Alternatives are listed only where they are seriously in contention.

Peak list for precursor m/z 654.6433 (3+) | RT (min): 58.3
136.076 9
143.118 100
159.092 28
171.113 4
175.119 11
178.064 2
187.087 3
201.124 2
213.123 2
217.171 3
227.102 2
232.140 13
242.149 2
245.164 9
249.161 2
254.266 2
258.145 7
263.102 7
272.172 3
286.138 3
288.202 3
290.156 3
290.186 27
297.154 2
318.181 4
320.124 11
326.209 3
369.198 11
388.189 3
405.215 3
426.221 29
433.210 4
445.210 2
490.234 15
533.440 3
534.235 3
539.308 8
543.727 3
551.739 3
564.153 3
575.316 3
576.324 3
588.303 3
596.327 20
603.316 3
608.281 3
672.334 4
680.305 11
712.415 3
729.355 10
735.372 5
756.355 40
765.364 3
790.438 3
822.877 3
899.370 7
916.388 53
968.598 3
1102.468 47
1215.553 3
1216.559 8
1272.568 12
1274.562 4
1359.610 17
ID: (cam)-IFDGLSGLWC(cam)C(cam)GLGHGR
Estimated confidence: good, 90%
Mods: carbamidomethylation on the N-terminus, carbamidomethylation on C10 and carbamidomethylation on C11; Elemental formula: C85H128N26O24S2; Theoretical neutral mass: 1960.9036 Da; Intensity explained: 85%; Bond coverage: 16 of 16; Residues whose order the peaks leave open: none
Identified fragments:
136.076 9 unassigned
143.118 100 a(1)
159.092 28 W immonium
171.113 4 b(1)
175.119 11 y(1)
178.064 2 unassigned
187.087 3 unassigned
201.124 2 internal LS
213.123 2 unassigned
217.171 3 unassigned
227.102 2 unassigned
232.140 13 y(2)
242.149 2 unassigned
245.164 9 unassigned
249.161 2 unassigned
254.266 2 unassigned
258.145 7 internal GLS
263.102 7 internal FD
272.172 3 unassigned
286.138 3 internal DGL
288.202 3 unassigned
290.156 3 y(6)-NH3²⁺
290.186 27 a(2)
297.154 2 unassigned
318.181 4 b(2)
320.124 11 internal FDG
326.209 3 unassigned
369.198 11 y(3)
388.189 3 unassigned
405.215 3 a(3)
426.221 29 y(4)
433.210 4 b(3)
445.210 2 unassigned
490.234 15 b(4)
533.440 3 unassigned
534.235 3 unassigned
539.308 8 y(5)
543.727 3 unassigned
551.739 3 y(9)²⁺
564.153 3 unassigned
575.316 3 a(5)
576.324 3 unassigned
588.303 3 unassigned
596.327 20 y(6)
603.316 3 b(5)
608.281 3 y(10)²⁺
672.334 4 b(6)-H2O
680.305 11 y(12)²⁺
712.415 3 unassigned
729.355 10 b(7)-H2O
735.372 5 unassigned
756.355 40 y(7)
765.364 3 y(14)²⁺
790.438 3 unassigned
822.877 3 y(15)²⁺
899.370 7 y(8)-NH3
916.388 53 y(8)
968.598 3 unassigned
1102.468 47 y(9)
1215.553 3 y(10)
1216.559 8 unassigned
1272.568 12 y(11)
1274.562 4 unassigned
1359.610 17 y(12)

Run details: The peptides result from digestion with trypsin. Recorded with HCD fragmentation (instrument: Q Exactive HF).